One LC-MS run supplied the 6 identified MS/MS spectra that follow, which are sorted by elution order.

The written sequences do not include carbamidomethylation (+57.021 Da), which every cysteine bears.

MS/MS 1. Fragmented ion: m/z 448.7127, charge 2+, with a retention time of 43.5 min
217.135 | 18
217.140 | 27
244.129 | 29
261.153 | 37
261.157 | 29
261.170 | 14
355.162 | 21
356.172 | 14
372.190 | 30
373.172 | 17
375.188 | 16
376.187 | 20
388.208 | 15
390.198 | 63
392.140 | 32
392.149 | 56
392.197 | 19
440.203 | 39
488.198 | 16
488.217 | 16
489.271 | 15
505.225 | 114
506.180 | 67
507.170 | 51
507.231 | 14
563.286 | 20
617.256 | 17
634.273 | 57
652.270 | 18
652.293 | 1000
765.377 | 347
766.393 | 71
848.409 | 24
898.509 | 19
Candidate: MFEVEGGK, probability 98%
Explained peaks:
y7	765.377
y4	390.198
precursor-NH3^2	440.203
y4-H2O	372.190
y3	261.157
y3-NH3	244.129
internal-FEV	376.187
y4-NH3	373.172
y5	489.271
b4	507.231

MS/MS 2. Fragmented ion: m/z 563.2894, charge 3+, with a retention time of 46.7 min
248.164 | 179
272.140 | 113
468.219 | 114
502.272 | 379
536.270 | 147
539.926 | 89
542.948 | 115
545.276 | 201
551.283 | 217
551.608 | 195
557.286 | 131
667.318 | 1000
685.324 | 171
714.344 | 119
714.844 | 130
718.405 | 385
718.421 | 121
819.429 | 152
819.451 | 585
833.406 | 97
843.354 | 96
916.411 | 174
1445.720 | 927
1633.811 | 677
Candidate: ELGDRNPSTDEILTK, probability 90%
Explained peaks:
b6-H2O	667.318
y13	1445.720
y7	819.451
y6	718.405
y9^2	502.272
y2	248.164
b6	685.324
precursor-H2O^3	557.286
y13-NH3^2	714.844

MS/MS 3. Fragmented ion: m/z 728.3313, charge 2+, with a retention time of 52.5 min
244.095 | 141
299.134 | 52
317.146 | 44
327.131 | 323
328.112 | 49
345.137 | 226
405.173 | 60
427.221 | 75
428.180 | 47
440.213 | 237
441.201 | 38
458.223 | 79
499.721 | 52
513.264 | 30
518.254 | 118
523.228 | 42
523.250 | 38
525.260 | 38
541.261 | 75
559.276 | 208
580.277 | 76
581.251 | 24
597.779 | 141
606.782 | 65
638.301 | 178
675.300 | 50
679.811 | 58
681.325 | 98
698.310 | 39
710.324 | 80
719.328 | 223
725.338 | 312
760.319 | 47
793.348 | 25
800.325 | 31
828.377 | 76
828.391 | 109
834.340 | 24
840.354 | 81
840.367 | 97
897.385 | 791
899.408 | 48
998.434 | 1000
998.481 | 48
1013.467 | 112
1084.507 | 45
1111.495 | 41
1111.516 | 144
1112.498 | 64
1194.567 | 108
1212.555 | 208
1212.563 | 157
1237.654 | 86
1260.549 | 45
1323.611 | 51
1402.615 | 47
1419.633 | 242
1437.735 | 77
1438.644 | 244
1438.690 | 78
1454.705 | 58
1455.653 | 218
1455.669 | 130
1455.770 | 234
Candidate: DQTLTGDSGGYWR, probability 99%
Explained peaks:
y9	998.434
y8	897.385
b3-H2O	327.131
y6	725.338
b4-H2O	440.213
b3	345.137
precursor-H2O^2	719.328
precursor	1455.653
b5	559.276
y5	638.301
y11	1212.563
y10	1111.516
b2	244.095
y11-H2O^2	597.779
y11-H2O	1194.567
y7	840.367
b4	458.223
b5-H2O	541.261
y11^2	606.782
y9^2	499.721
y12-NH3	1323.611
b3-NH3	328.112
a3	317.146
b4-NH3	441.201

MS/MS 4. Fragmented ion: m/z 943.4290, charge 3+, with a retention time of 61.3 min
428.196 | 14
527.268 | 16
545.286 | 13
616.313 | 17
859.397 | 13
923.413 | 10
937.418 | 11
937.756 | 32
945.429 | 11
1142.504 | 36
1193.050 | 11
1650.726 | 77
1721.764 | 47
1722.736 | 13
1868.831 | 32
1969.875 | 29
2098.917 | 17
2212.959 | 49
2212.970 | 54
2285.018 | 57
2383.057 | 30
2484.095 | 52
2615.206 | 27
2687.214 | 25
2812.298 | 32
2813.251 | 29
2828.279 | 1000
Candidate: AAAMTVANETFAPEGGDM(ox)DIRPYDGGR, probability 90%
Explained peaks:
precursor	2828.279
y15	1650.726
y23	2484.095
y20	2212.959
y16	1721.764
y21^2	1142.504
precursor-NH3^3	937.756
y17	1868.831
y22	2383.057
y18	1969.875
b7	616.313
y19	2098.917
b6-H2O	527.268
b5-H2O	428.196
b9	859.397
precursor-H2O^3	937.418

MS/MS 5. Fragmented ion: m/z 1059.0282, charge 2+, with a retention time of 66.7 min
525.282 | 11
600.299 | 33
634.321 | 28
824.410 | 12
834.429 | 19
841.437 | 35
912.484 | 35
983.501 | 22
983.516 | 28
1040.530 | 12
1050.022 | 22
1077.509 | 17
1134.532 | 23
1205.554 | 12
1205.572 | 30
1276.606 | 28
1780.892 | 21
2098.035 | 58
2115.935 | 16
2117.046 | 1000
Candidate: AGQTLEQLAAGGEGSLSDSVAR, probability 90%
Explained peaks:
precursor	2117.046
b8	841.437
b9	912.484
b6	600.299
y13	1205.572
b10	983.516
y6	634.321
y14	1276.606
y12	1134.532
precursor-H2O^2	1050.022
y8	834.429
y11	1077.509
b8-NH3	824.410
b11	1040.530

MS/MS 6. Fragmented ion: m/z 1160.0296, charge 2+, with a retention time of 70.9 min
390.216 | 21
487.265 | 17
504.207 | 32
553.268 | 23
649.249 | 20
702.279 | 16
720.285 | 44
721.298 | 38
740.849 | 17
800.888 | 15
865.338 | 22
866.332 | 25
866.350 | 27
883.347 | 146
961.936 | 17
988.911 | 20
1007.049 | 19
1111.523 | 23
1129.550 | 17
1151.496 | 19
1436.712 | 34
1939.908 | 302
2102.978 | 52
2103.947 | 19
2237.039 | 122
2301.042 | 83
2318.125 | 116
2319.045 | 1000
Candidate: DTYPDGAYPNTLDELTYNTR, probability 90%
Explained peaks:
precursor	2319.045
y17	1939.908
b8	883.347
y18	2102.978
b7	720.285
y12	1436.712
internal-PDGAY	504.207
y4	553.268
b8-H2O	865.338
y3	390.216
b6	649.249
y17-NH3^2	961.936
b7-H2O	702.279

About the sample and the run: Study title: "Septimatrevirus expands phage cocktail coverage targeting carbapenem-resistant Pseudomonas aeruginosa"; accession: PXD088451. Protein cleavage by trypsin. Data were collected on timsTOF HT.